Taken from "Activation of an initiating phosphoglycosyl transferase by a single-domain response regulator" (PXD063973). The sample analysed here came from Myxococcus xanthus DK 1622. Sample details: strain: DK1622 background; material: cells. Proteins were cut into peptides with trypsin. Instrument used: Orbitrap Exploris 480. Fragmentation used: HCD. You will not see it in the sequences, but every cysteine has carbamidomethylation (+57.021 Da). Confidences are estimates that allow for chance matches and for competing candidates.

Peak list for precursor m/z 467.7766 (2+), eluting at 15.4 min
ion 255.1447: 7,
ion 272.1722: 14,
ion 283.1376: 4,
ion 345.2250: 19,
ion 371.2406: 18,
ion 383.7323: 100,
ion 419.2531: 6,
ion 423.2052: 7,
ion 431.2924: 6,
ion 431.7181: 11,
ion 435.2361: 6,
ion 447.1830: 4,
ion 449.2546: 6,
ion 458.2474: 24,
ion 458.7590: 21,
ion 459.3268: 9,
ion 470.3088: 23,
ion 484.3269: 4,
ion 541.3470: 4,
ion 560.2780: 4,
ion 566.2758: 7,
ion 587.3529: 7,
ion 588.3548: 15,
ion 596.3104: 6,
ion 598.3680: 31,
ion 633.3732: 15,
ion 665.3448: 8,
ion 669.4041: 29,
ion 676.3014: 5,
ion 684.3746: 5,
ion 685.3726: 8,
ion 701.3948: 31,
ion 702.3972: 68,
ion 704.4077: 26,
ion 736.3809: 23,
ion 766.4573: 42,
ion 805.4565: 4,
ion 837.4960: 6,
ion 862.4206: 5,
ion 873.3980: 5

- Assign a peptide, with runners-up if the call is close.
  * PAPAGGPVLR (very high, 99%)

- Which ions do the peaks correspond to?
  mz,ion
484.3269,y4
541.3470,y5
598.3680,y6
669.4041,y7
766.4573,y8
383.7323,y8++
837.4960,y9
419.2531,y9++

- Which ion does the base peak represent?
  The peak at m/z 383.7323 is y8++: the last 8 residues (PAGGPVLR), charge 2+.

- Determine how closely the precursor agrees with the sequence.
  m/z calculated: 467.7771. Resulting error: -1.0 ppm.

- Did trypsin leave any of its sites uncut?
  No site was missed.